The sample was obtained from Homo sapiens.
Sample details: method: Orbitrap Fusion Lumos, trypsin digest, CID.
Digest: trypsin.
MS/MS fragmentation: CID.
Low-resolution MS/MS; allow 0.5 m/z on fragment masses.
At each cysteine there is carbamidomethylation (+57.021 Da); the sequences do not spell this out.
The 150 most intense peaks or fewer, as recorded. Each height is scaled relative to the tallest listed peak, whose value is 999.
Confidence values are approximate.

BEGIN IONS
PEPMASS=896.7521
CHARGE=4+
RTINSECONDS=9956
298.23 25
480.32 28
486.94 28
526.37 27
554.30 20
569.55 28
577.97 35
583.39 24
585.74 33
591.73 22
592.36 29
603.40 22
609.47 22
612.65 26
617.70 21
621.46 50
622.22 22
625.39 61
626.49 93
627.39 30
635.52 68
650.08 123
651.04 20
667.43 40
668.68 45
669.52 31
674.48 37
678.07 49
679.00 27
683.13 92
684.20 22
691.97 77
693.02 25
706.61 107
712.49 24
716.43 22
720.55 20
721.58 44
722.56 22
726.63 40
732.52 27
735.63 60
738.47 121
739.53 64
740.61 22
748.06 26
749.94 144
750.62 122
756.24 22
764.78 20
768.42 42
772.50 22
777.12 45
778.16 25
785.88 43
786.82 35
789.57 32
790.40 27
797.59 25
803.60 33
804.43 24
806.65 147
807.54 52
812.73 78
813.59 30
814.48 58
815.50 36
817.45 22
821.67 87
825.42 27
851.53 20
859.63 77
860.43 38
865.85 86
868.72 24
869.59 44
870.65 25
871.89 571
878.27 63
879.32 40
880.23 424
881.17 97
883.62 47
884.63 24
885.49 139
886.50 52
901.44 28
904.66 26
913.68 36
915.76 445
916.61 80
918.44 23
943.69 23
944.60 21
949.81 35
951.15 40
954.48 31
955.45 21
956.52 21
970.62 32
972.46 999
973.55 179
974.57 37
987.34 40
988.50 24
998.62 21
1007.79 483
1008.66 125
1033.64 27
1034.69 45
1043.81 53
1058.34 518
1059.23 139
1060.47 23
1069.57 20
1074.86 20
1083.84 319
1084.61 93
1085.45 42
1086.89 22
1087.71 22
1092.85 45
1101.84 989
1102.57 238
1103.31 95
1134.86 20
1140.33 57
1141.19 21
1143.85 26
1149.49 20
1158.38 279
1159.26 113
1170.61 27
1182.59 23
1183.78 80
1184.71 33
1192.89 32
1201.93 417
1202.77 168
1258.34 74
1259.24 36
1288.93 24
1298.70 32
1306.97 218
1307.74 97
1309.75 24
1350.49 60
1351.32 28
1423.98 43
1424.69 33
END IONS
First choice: APDKNVIFSPLSISTALAFLSLGAHN(+0.98)TTLTEILK
Reliability: 80%
Could also be: something else, probability 20%
Annotated peaks: 603.40 (y5); 716.43 (y6); 817.45 (y7); 1033.64 (y9); 1170.61 (y10); 1298.70 (y12); 650.08 (y12^2+); 706.61 (y13^2+); 749.94 (y14^2+); 806.65 (y15^2+); 880.23 (y16^2+); 915.76 (y17^2+); 1007.79 (y19^2+); 1058.34 (y20^2+); 1101.84 (y21^2+); 1158.38 (y22^2+); 1201.93 (y23^2+); 1306.97 (y25^2+); 871.89 (y25^3+); 625.39 (b6); 738.47 (b7); 885.49 (b8); 1069.57 (b10); 1182.59 (b11); 821.67 (b16^2+); 972.46 (b9 or y18^2+); 739.53 (b7 M+1); 886.50 (b8 M+1)